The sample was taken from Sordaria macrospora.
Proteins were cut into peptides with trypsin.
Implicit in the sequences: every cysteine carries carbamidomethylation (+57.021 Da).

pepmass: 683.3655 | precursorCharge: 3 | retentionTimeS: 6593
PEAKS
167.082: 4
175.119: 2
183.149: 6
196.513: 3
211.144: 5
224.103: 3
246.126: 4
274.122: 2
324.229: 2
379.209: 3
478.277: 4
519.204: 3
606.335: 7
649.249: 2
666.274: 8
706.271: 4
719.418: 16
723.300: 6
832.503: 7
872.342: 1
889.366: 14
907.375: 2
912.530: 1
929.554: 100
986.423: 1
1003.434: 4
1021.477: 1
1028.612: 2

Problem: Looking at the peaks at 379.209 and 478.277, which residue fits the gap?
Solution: A residue mass of 99.068, that of valine (V), matches the observed gap of 99.068.

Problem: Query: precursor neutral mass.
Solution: Take the m/z, subtract 1.00728, multiply what remains by 3, and you get 2047.075 Da.

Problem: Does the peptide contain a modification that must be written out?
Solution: No, none.

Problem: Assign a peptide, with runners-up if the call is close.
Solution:
1. CIMNFGPSLVPLLQVGFR	confident, 99%

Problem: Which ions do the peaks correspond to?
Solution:
mz,ion
929.554,y8
719.418,y6
889.366,b8-H2O
666.274,b5
606.335,y5
832.503,y7
183.149,int(PL-CO)
723.300,b6
211.144,int(PL)
1003.434,b9-NH3
478.277,y4
706.271,b6-NH3
246.126,a2
519.204,b4
379.209,y3
274.122,b2
649.249,b5-NH3
324.229,int(PLL)
907.375,b8
175.119,y1
912.530,y8-NH3

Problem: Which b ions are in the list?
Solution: b2, b4, b5, b6 and b8.

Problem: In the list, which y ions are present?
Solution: y1, y3, y4, y5, y6, y7 and y8.

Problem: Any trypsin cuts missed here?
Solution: No missed sites.